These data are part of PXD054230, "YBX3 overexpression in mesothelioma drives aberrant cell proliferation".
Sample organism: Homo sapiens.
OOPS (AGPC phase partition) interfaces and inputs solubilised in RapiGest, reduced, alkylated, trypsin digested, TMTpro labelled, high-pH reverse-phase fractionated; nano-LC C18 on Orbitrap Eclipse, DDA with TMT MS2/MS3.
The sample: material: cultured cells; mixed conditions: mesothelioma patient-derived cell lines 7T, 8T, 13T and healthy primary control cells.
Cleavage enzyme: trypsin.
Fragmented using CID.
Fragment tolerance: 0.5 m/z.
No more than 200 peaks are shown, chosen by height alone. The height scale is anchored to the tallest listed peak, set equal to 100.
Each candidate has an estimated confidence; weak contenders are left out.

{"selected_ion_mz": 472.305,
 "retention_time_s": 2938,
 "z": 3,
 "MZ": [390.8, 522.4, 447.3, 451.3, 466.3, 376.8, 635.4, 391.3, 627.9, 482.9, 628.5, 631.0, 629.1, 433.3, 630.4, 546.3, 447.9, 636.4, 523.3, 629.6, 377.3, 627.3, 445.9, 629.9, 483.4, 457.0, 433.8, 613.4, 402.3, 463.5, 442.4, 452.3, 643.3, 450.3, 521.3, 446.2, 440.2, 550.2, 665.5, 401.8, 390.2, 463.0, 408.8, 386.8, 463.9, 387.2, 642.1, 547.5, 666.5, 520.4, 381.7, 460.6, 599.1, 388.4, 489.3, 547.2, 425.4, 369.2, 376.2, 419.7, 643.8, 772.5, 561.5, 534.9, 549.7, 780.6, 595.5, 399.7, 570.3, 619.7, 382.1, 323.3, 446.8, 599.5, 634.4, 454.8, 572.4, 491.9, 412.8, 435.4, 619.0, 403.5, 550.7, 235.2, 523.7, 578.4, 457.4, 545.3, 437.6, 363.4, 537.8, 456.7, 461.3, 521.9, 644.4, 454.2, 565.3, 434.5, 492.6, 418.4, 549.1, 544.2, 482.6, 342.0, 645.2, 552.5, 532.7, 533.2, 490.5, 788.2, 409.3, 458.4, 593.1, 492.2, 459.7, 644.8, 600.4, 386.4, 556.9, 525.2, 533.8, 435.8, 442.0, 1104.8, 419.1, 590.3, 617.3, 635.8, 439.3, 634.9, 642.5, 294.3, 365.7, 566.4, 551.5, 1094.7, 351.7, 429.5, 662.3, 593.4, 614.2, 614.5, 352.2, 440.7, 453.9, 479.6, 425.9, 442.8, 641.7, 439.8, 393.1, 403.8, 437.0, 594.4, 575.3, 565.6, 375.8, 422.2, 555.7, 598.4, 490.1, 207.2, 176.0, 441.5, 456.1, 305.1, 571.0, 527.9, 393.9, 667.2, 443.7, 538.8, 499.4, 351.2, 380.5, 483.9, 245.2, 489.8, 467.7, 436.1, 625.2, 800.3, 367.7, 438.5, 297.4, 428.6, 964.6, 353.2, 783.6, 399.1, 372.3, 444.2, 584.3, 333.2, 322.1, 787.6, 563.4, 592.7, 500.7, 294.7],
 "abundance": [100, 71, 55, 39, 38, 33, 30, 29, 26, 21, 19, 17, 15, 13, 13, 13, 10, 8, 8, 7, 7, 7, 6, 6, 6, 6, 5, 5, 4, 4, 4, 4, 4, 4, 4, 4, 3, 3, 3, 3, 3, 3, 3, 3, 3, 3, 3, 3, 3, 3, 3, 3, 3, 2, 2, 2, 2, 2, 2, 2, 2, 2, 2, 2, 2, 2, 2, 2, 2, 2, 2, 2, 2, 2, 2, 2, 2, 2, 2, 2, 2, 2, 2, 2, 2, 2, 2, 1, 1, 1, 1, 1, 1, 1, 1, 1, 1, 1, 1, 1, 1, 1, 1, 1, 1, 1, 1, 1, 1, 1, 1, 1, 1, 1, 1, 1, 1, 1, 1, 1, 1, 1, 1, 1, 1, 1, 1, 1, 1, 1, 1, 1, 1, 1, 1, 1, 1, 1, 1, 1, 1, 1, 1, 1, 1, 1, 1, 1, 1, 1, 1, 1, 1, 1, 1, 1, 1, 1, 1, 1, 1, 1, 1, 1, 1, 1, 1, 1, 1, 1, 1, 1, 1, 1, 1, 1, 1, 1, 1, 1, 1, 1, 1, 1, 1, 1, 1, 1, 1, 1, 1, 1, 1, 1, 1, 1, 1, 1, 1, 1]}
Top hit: [TMTpro]-AIGPHLAK[TMTpro] 99%
Theoretical neutral mass: 1413.8953 Da
Explained intensity: 47%
Protein match: Periplakin (PPL, O60437)
Measured neutral mass: 1413.893 Da
Order not fixed by the main ion series: none
Peaks accounted for: 451.3 -> y(1), 522.4 -> y(2), 635.4 -> y(3), 386.8 -> y(4)++, 520.4 -> y(7)++, 376.2 -> b(1), 489.3 -> b(2), 546.3 -> b(3), 643.3 -> b(4), 390.8 -> b(5)++, 447.3 -> b(6)++, 482.9 -> b(7)++, 433.3 -> y(1)-H2O, 466.3 -> prec-H2O+++, 452.3 -> y(1) iso1, 523.3 -> y(2) iso1, 547.2 -> b(3) iso1